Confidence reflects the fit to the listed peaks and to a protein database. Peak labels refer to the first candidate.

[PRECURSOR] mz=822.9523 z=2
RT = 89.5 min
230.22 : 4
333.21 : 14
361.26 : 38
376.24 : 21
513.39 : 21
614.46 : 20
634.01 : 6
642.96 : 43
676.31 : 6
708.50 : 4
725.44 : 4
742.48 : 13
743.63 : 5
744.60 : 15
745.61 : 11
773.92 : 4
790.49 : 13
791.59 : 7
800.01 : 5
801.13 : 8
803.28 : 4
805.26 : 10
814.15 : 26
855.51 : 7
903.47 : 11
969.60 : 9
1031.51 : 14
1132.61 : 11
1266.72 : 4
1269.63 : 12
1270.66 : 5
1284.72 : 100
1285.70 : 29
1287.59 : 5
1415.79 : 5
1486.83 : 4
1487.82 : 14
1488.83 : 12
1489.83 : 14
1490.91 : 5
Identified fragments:
333.21 a1
361.26 b1
376.24 y1
513.39 y2
614.46 y3
634.01 y9-H2O^2
642.96 y9^2
676.31 b4
725.44 y4-NH3
742.48 y4
743.63 y4 13C
790.49 b5
791.59 b5 13C
814.15 parent-H2O^2
855.51 y5
903.47 b6
969.60 y6
1031.51 b7
1132.61 b8
1266.72 y9-H2O
1269.63 b9
1270.66 b9 13C
1284.72 y9
1285.70 y9 13C
Peptide: (tmt)-MPSMNIQTHK(tmt)
How sure: 0.99
Modified residues: a TMT 6/10/11-plex tag on the N-terminus and a TMT 6/10/11-plex tag on K10
Chemical formula: C65[13C]8H123N17[15N]2O19S2
Calculated mass: 1643.8893 Da
Mass error: +0.4 ppm
Protein: Neuroblast differentiation-associated protein AHNAK (AHNAK, Q09666)
Position in protein: 1569-1578
Taxon: Homo sapiens
Observed mass: 1643.890 Da
Order not fixed by the main ion series: P2-M4

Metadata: This one is from Homo sapiens. Cleavage enzyme: trypsin. The measurements used Orbitrap Fusion as the mass spectrometer and CID for fragmentation. Fragment m/z values are accurate only to about 0.5.